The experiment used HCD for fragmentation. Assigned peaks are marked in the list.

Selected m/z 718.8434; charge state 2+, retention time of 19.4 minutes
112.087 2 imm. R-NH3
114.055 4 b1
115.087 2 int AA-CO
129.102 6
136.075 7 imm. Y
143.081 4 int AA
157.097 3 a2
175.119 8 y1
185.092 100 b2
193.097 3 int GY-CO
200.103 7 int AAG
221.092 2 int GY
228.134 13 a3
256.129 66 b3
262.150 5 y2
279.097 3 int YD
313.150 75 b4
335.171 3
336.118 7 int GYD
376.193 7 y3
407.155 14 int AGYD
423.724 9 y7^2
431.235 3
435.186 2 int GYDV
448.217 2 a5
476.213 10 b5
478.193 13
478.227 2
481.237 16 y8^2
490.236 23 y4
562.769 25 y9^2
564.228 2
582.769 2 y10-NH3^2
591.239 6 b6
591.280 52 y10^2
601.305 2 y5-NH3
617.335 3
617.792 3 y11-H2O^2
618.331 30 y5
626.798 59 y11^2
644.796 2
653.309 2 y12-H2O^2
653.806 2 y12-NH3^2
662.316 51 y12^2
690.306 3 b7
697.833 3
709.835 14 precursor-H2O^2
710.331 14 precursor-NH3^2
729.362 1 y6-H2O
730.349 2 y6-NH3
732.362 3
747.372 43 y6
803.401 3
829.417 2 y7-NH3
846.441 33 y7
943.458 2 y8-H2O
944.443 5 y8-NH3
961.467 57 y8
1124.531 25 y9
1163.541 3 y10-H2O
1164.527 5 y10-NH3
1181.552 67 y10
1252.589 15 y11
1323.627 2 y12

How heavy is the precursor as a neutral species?
The expression (m/z − 1.00728) × 2 evaluates to 1435.672 Da.

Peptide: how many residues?
The peptide has 13 residues.

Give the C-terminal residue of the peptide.
Arginine, R.

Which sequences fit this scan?
(ac)-AAAGYDVEKNNSR [almost certain, 99%]

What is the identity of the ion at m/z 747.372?
The signal at m/z 747.372 corresponds to y6, namely the last 6 residues (EKNNSR), charge 1+.

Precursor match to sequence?
Computed m/z 718.8419, giving +2.1 ppm error.

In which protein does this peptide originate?
Histone H1.4 (H1-4, P10412), residues 67 to 79; the same sequence is also encoded elsewhere (other genes: 4).